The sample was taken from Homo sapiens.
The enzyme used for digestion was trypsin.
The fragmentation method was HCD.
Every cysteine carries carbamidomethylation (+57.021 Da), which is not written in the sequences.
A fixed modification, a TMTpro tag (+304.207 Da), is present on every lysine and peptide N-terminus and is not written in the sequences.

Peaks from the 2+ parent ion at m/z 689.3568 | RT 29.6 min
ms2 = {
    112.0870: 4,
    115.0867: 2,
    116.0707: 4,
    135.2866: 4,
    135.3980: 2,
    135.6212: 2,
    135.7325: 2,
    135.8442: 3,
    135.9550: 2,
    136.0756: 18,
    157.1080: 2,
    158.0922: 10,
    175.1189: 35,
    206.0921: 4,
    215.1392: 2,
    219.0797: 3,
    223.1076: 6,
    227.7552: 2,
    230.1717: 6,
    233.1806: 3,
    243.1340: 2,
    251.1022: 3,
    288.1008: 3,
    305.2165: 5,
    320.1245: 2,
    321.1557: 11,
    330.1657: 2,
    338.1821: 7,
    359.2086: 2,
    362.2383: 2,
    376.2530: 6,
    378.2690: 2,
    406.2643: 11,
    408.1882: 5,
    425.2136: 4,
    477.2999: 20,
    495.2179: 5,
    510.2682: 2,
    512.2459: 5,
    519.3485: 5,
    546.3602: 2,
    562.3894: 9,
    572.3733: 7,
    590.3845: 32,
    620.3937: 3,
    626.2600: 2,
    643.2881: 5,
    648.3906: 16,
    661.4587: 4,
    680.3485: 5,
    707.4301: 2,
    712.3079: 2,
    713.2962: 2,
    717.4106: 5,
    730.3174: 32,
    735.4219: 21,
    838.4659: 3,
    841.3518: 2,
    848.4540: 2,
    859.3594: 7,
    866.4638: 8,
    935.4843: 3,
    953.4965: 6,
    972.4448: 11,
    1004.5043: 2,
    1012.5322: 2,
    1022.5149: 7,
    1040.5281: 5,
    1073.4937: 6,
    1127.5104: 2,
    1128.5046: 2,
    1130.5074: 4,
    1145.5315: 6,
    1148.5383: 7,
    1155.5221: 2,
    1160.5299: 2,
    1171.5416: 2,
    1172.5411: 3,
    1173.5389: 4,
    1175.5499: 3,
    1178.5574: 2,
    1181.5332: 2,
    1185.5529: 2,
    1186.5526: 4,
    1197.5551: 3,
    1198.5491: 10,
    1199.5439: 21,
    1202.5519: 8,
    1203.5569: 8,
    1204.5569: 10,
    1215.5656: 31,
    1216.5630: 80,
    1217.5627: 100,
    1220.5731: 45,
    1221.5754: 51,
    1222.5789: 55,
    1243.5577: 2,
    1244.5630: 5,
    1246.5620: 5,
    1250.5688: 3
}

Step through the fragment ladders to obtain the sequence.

The precursor sits at m/z 689.3568 with charge 2+, so the neutral mass is 1376.699 Da.

y-ion series, C-terminus onward, starting at 19.018 (water plus a proton):
y1 175.1189: +156.1011 = R
y2 338.1821: +163.0632 = Y
y3 425.2136: +87.0315 = S
y4 512.2459: +87.0323 = S
y5 643.2881: +131.0422 = M
y6 730.3174: +87.0293 = S
y7 859.3594: +129.0420 = E
y8 972.4448: +113.0854 = L/I
The last y ion falls 405.26 short of MH+, which corresponds to T with the terminal +304.21

b series (read from the N-terminus; start 1.007, a proton):
b1 406.2643: +405.2570 = T with the terminal +304.21
b2 519.3485: +113.0842 = L/I
b3 648.3906: +129.0421 = E
b4 735.4219: +87.0313 = S
b5 866.4638: +131.0419 = M
b6 953.4965: +87.0327 = S
b7 1040.5281: +87.0316 = S
Gap from the last b ion to MH+ - H2O: 319.17 = a gap that could be R + Y

The matched peptide is TLESMSSYR, calculated mass 1376.693 Da. Note that the steps do not separate L from I.

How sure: 0.99
Assigned peaks: 112.0870 imm. R-NH3, 136.0756 imm. Y, 157.1080 y1-H2O, 158.0922 y1-NH3, 175.1189 y1, 305.2165 whole tag, 321.1557 y2-NH3, 330.1657 internal LES, 338.1821 y2, 378.2690 a1, 406.2643 b1, 408.1882 y3-NH3, 425.2136 y3, 495.2179 y4-NH3, 512.2459 y4, 519.3485 b2, 620.3937 a3, 626.2600 y5-NH3, 643.2881 y5, 648.3906 b3, 680.3485 precursor-H2O²⁺, 707.4301 a4, 712.3079 y6-H2O, 713.2962 y6-NH3, 717.4106 b4-H2O, 730.3174 y6, 735.4219 b4, 838.4659 a5, 841.3518 y7-H2O, 848.4540 b5-H2O, 859.3594 y7, 866.4638 b5, 935.4843 b6-H2O, 953.4965 b6, 972.4448 y8, 1012.5322 a7, 1022.5149 b7-H2O, 1040.5281 b7